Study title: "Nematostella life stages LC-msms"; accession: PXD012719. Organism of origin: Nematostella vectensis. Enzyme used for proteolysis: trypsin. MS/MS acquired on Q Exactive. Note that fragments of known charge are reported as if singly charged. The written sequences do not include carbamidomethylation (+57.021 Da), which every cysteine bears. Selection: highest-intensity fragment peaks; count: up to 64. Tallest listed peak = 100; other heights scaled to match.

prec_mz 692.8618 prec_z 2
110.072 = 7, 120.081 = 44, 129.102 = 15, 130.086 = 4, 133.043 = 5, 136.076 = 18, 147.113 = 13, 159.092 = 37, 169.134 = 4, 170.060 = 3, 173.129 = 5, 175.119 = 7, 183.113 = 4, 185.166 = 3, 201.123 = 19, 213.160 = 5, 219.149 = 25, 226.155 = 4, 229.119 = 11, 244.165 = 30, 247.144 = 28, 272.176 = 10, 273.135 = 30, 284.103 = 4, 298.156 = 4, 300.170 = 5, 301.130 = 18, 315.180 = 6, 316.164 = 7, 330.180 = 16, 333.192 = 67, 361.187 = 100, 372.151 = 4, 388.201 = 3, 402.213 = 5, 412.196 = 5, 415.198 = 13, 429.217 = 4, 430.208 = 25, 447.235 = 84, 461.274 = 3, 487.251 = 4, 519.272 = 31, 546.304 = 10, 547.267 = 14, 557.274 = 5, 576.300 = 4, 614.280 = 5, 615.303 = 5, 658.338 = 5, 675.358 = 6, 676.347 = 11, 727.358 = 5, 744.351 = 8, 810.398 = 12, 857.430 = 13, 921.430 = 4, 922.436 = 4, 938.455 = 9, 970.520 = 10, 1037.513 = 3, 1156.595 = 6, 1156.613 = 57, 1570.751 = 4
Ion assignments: 129.10 is y1-H2O | 130.09 is y1-NH3 | 147.11 is y1 | 159.09 is W immonium | 201.12 is a2 | 226.16 is y2-H2O | 229.12 is b2 | 244.17 is y2 | 415.20 is b3 | 429.22 is y8++ | 487.25 is y5 | 615.30 is y6 | 744.35 is y7 | 857.43 is y8 | 938.46 is b8-NH3 | 970.52 is y9 | 1156.60 is y10
Proposed sequence: VEWLLEQGADPK (very strong, 99%)
Monoisotopic mass: 1383.7034 Da | Mass error: +4.1 ppm | Cleavages seen: 8 of 11 | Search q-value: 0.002 | Organism: Nematostella vectensis | Neutral mass: 1383.709 Da | Peptide ends: one end was not made by the enzyme | Residues the ladder does not order: V1-E2, G8-D10